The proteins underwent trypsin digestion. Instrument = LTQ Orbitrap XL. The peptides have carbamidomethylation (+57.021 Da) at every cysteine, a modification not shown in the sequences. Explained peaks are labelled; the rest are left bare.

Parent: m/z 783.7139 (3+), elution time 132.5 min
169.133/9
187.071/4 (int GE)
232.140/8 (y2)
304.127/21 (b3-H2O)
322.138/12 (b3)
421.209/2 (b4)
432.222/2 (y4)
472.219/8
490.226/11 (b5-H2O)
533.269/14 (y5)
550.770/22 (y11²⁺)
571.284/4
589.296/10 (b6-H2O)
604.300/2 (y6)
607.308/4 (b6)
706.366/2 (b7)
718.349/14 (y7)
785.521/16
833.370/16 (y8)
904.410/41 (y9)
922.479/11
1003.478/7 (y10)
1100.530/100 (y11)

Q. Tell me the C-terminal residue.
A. That is arginine (R).

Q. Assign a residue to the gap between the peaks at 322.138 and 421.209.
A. The residue mass of valine (V) is 99.068, which matches the gap of 99.071.

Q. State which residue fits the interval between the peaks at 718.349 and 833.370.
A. The gap comes to 115.021. The residue that fits is aspartate (D), residue mass 115.027.

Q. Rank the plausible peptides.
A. SSFVSVVGAGETQPVADNATAEGR
Est. probability: 0.99
Competing matches: none close

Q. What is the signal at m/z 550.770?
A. At m/z 550.770: y11²⁺, corresponding to the last 11 residues (PVADNATAEGR), charge 2+.

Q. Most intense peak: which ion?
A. That peak, m/z 1100.530, is y11: the last 11 residues (PVADNATAEGR), charge 1+.

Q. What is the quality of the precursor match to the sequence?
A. That is an error of -1.9 ppm, since the calculated m/z is 783.7154.